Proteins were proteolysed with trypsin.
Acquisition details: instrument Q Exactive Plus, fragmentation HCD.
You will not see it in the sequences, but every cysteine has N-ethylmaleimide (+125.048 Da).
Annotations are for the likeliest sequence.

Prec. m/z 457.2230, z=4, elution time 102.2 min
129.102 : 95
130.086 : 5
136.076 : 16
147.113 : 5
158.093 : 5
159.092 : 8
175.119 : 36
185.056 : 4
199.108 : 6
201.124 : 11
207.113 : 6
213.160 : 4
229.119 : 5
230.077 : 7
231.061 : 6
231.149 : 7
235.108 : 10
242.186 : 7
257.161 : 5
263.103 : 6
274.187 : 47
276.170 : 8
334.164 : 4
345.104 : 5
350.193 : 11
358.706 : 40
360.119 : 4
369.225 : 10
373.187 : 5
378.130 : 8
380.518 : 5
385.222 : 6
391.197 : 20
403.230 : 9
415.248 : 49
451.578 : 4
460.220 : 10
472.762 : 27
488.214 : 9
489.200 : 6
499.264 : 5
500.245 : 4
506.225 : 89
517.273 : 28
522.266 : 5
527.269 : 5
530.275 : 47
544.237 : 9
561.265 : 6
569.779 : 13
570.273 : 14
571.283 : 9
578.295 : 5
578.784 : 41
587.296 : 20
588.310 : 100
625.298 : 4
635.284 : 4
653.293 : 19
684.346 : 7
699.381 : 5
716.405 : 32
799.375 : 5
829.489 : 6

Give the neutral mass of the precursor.
Result 1824.863 Da; calc: (m/z − 1.00728) × 4.

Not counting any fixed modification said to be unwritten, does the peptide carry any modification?
The answer is no.

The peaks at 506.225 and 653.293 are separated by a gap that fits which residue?
Observed difference: 147.068. Matching residue: phenylalanine (F). Residue mass: 147.068.

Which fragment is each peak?
| m/z | ion |
|---|---|
| 175.12 | y1 +R |
| 274.19 | y2 +V |
| 403.23 | y3 +E |
| 517.27 | y4 +N |
| 588.31 | y5 +A |
| 716.41 | y6 +K |
| 358.71 | y6++ |
| 829.49 | y7 +L |
| 415.25 | y7++ |
| 472.76 | y8++ +D |
| 530.28 | y9++ +D |
| 587.30 | y10++ +N |
| 276.17 | b2 +KF |
| 391.20 | b3 +D |
| 506.23 | b4 +D |
| 653.29 | b5 +F |
| 158.09 | y1-NH3 |
| 257.16 | y2-NH3 |
| 385.22 | y3-H2O |
| 499.26 | y4-H2O |
| 500.25 | y4-NH3 |
| 571.28 | y5-NH3 |
| 699.38 | y6-NH3 |
| 350.19 | y6-NH3++ |
| 578.30 | y10-H2O++ |
| 578.78 | y10-NH3++ |
| 373.19 | b3-H2O |
| 488.21 | b4-H2O |
| 489.20 | b4-NH3 |
| 635.28 | b5-H2O |
| 625.30 | a5 |
| 201.12 | internal DL-CO |
| 229.12 | internal DL |
| 230.08 | internal ND |
| 231.06 | internal DD |
| 235.11 | internal FD-CO |
| 242.19 | internal LK |
| 263.10 | internal FD |
| 345.10 | internal NDD |
| 378.13 | internal FDD |

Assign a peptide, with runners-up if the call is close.
  KFDDFNDDLKANEVR: firm

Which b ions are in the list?
b2, b3, b4 and b5.